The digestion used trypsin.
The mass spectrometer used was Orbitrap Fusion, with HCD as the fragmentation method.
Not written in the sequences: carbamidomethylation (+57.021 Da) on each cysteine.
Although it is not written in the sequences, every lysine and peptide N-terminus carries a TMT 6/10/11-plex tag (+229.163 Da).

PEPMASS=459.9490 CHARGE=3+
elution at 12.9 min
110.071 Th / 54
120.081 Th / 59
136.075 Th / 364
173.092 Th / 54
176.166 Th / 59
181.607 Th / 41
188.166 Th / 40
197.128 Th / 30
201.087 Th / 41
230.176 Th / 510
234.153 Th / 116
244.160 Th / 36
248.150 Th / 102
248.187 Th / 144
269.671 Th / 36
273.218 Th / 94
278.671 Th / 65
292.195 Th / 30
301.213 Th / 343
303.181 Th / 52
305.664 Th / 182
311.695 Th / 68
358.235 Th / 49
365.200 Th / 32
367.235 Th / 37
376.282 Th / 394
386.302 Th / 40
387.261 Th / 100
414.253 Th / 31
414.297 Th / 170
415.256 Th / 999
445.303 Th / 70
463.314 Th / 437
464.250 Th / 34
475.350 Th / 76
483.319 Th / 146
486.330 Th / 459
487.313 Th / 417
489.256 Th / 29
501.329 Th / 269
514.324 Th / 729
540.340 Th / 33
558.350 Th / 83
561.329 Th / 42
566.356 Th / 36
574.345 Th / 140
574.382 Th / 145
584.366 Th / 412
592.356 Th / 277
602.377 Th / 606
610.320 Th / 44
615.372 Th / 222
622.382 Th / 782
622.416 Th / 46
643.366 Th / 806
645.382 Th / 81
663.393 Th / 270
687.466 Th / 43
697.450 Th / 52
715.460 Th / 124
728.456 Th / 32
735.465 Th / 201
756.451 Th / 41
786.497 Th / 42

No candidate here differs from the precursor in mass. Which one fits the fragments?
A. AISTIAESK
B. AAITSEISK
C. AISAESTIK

A, i.e. AISTIAESK. Series b and y, matched ions: 10 for A, 3 for B and 4 for C.

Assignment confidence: 90%
Fragment annotation:
* 273.218 = a1
* 301.213 = b1
* 376.282 = y1
* 386.302 = a2
* 414.297 = b2
* 415.256 = int(ISTI)
* 445.303 = y2-H2O
* 463.314 = y2
* 483.319 = b3-H2O
* 501.329 = b3
* 574.345 = y3-H2O
* 574.382 = a4
* 584.366 = b4-H2O
* 592.356 = y3
* 602.377 = b4
* 645.382 = y4-H2O
* 663.393 = y4
* 687.466 = a5
* 697.450 = b5-H2O
* 715.460 = b5
* 786.497 = b6